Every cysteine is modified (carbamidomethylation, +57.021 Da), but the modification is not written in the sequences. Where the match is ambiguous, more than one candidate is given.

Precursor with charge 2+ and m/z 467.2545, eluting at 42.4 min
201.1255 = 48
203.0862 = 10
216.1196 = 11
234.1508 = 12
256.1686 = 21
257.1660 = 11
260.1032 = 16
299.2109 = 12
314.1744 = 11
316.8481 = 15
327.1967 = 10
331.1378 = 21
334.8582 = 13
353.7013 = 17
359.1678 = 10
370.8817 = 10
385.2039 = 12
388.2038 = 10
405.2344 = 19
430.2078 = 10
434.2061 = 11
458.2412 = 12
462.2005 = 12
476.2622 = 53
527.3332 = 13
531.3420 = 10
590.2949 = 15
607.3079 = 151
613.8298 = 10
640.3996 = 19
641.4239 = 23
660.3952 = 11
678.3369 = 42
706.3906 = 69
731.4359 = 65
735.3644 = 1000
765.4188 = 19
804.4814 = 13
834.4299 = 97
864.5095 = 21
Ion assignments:
y(3)+	405.23
y(4)+	476.26
y(5)+	607.31
y(6)+	678.34
y(7)+	735.36
y(8)+	834.43
b(3)+	256.17
b(4)+	327.20
b(5)+	458.24
y(3)-NH3+	388.20
internal AM	203.09
internal GAM	260.10
ID: VVGAMAMVR 99%
Modified residues: none; Error: +0.9 ppm; Bond coverage: 6 of 8; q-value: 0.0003; Precursor neutral mass: 932.494 Da; Stretches of unproven order: M7-R9

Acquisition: Derived from Oncorhynchus mykiss. Conditions of this sample: material: posterior intestinal mucosa; treatment: Yersinia ruckeri biotype 2 (A7959-11) bath exposure; time: 3 days post exposure; extract: FASP tryptic digest. Enzyme used for proteolysis: trypsin. Instrument: TripleTOF 5600.